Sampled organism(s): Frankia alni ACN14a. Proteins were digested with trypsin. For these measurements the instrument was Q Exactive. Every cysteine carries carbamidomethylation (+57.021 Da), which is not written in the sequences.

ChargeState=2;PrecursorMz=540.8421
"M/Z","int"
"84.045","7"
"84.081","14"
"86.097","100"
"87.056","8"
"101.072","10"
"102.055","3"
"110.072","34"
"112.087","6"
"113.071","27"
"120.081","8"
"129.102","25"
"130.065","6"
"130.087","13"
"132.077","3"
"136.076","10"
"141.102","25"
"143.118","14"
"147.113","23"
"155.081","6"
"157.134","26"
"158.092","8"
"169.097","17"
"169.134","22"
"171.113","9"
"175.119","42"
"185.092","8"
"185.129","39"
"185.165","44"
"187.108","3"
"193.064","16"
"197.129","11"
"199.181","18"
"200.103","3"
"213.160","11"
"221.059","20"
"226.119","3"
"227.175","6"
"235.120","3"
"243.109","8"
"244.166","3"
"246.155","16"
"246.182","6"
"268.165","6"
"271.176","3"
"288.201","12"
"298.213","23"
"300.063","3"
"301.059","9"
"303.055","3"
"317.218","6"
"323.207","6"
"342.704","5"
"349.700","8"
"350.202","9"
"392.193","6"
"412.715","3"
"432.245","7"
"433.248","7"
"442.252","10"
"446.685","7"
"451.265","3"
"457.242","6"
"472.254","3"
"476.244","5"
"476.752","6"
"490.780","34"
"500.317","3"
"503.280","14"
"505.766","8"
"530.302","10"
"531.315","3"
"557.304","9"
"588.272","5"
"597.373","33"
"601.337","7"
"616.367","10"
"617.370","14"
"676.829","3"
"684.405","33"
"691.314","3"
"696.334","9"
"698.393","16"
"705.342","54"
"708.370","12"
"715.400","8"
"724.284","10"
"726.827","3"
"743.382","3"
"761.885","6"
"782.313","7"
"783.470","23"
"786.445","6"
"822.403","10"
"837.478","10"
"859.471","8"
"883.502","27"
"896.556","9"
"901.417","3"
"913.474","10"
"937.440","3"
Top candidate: ALIVSPPKAGK (prob. 0.99)
Modifications: none; Elemental formula: C50H89N13O13; Precursor error: -0.6 ppm; Intensity explained: 30%; Bond coverage: 6 of 10; Source protein: Transcription termination factor Rho (rho, Q0RD98); Residues whose order the peaks leave open: A1-L2, P7-G10
Annotated peaks:
147.113: y1+
500.317: y5+
597.373: y6+
684.405: y7+
342.704: y7++
783.470: y8+
896.556: y9+
185.129: b2+
298.213: b3+
129.102: y1-H2O+
130.087: y1-NH3+
187.108: y2-NH3+
157.134: a2+
323.207: internal PPK
451.265: internal PPKAG
84.081: immonium K-NH3
86.097: immonium L/I